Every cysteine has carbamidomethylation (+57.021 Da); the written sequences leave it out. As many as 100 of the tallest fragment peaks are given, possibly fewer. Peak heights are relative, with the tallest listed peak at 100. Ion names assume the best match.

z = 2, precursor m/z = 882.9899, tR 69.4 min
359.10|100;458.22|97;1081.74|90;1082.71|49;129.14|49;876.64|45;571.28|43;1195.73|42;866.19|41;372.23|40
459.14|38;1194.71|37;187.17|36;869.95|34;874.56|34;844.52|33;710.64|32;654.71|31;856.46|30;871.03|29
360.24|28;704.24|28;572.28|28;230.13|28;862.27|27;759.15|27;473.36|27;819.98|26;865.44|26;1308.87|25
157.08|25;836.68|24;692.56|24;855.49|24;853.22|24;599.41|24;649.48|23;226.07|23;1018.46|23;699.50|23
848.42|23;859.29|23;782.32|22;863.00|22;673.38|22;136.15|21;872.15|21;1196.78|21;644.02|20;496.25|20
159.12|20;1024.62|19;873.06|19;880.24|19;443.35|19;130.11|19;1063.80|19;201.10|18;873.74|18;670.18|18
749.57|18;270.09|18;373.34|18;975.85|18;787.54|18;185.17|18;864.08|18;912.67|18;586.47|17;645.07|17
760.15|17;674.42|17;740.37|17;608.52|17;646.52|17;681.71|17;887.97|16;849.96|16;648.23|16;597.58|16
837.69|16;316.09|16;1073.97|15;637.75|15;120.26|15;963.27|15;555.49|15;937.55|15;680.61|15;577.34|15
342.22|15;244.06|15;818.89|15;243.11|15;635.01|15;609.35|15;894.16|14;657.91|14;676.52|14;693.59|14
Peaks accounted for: y_1-H2O 129.14, W immonium 159.12, b_1 230.13, b_2 359.10, b_2 M+1 360.24, y_3 372.23, b_3 458.22, b_3 M+1 459.14, y_4 473.36, b_4 571.28, y_5 586.47, y_12²⁺ 654.71, y_6 699.50, y_8 937.55, y_9 1024.62, y_10 1081.74, y_10 M+1 1082.71, y_11 1194.71
Sequences that fit:
1. [Carbamyl]-WEVLIGSTHILTPQK (prob. 0.90)
Theoretical neutral mass: 1763.9570 Da
Share of listed intensity explained: 30%
Bonds covered: 11 of 14
Order not shown by the fragments: T8-H9, P13-K15

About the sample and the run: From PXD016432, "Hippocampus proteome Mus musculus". The sample derives from Mus musculus. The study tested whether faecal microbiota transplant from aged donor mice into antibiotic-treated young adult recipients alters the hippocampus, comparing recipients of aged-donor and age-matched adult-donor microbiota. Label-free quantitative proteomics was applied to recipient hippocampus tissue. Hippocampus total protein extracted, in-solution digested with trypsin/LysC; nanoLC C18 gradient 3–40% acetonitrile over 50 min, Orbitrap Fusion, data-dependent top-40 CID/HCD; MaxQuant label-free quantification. Proteins were proteolysed with trypsin. The measurements used Orbitrap Fusion ETD as the mass spectrometer and HCD for fragmentation. Fragment m/z values are accurate only to about 0.5.